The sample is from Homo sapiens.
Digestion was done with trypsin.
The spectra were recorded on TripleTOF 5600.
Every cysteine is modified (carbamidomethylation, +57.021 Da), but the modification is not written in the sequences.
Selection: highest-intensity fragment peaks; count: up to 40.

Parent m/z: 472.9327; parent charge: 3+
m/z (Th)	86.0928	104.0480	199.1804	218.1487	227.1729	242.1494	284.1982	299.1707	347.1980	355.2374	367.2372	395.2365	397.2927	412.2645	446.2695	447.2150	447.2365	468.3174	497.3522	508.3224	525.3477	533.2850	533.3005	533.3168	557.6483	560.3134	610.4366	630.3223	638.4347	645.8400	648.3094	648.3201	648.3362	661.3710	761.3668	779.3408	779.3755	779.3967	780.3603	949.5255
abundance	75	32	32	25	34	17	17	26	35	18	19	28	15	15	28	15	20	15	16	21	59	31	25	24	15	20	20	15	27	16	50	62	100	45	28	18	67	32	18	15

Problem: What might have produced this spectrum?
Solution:
#1 LLLQGLMDSVEAK [99%]

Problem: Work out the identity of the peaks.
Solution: a2 = 199.1804, y2 = 218.1487, b2 = 227.1729, y3 = 347.1980, int LLQ = 355.2374, int LLQG = 412.2645, y4 = 446.2695, b4 = 468.3174, a5 = 497.3522, b5-NH3 = 508.3224, b5 = 525.3477, y5 = 533.3005, a6 = 610.4366, y6-H2O = 630.3223, b6 = 638.4347, y6 = 648.3201, y7-H2O = 761.3668, y7 = 779.3755

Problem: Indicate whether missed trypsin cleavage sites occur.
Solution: No.

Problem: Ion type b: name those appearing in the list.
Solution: b2, b4, b5 and b6.

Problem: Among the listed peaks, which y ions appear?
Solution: y2, y3, y4, y5, y6 and y7.

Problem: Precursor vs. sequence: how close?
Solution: Theoretical m/z = 472.9304, thus error = +4.8 ppm.